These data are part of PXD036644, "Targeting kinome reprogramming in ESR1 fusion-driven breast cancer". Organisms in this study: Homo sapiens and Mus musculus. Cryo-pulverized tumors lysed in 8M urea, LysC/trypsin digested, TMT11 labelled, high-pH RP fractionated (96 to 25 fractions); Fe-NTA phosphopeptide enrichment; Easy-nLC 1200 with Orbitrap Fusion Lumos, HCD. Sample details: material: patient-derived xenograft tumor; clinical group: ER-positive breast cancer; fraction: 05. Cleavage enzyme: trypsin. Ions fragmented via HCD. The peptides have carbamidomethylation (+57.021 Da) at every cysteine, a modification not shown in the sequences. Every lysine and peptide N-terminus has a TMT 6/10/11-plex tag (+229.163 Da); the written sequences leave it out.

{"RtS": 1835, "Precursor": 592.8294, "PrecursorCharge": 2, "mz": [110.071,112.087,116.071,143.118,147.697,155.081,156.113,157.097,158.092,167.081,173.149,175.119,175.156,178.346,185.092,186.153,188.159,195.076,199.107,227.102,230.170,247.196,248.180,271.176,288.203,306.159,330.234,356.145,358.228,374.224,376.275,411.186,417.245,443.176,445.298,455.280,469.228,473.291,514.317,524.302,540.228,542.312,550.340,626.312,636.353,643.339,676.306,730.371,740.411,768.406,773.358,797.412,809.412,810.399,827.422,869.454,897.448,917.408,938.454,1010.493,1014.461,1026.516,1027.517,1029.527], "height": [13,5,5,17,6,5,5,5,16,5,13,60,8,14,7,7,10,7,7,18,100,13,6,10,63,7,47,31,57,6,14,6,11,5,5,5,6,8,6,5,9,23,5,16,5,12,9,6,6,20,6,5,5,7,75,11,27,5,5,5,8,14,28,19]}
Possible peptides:
  QPSPEEIR, probability 55%
  QPSPEELR, probability 35%
The I/L forms fit the peaks equally well.
Fragment assignments, assuming the first: immonium R-NH3 112.087, internal PS-CO 157.097, y1-NH3 158.092, internal PS-H2O 167.081, y1 175.119, internal PS 185.092, internal PE-CO 199.107, internal PE 227.102, cleaved tag 230.170, y2-NH3 271.176, y2 288.203, a1 330.234, internal PEE 356.145, b1 358.228, internal PSPE 411.186, y3 417.245, internal SPEE 443.176, b2 455.280, internal PEEI 469.228, a3 514.317, b3-H2O 524.302, internal PSPEE 540.228, b3 542.312, y5-NH3 626.312, y5 643.339, y6 730.371, a5 740.411, b5 768.406, y7-H2O 809.412, y7-NH3 810.399, y7 827.422, a6 869.454, b6 897.448